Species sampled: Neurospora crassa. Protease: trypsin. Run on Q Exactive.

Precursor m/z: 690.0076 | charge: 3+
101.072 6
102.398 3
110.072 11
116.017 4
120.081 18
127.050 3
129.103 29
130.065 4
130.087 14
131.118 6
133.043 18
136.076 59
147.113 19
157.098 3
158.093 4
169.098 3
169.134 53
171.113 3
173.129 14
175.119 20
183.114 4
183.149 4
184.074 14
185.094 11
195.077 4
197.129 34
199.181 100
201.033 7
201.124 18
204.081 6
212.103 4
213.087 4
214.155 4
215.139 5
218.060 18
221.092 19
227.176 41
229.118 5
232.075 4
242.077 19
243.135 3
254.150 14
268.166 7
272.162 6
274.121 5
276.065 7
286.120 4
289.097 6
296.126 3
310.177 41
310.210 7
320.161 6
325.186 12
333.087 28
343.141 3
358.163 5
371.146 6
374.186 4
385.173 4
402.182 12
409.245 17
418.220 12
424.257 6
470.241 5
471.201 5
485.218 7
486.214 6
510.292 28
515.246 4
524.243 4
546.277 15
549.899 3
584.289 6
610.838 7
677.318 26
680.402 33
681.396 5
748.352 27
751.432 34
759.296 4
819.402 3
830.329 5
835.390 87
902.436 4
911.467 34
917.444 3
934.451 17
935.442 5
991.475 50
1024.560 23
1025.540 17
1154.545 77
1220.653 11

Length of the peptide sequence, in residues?
It contains 19 residues.

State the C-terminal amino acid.
Lysine [K].

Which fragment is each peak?
129.10 = y1-H2O+; 130.09 = y1-NH3+; 133.04 = Imm-C(cam); 136.08 = Imm-Y; 147.11 = y1+; 218.06 = b2+; 254.15 = int. GIT-H2O; 268.17 = int. APV; 272.16 = int. GIT; 289.10 = int. C(cam)AG; 310.18 = y2+; 333.09 = b3+; 358.16 = int. DLE; 402.18 = int. LC(cam)AG; 409.25 = y3+; 470.24 = int. PVLC(cam); 510.29 = y4+; 610.84 = y11++; 680.40 = y6+; 751.43 = y7+; 759.30 = b7-H2O+; 830.33 = b8-H2O+; 911.47 = y8+; 1024.56 = y9+

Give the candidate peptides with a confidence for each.
GC(cam)DLETTAPVLC(cam)AGITVYK, 99%

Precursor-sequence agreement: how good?
Since the calculated m/z is 690.0078, the error works out to -0.3 ppm.

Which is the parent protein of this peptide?
Alcohol dehydrogenase 1 (adh-1, Q9P6C8), residues 146 to 164.

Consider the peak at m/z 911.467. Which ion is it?
At m/z 911.467 the ion is y8+, which denotes the last 8 residues (CAGITVYK), charge 1+.

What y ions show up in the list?
y1, y2, y3, y4, y6, y7, y8, y9 and y11.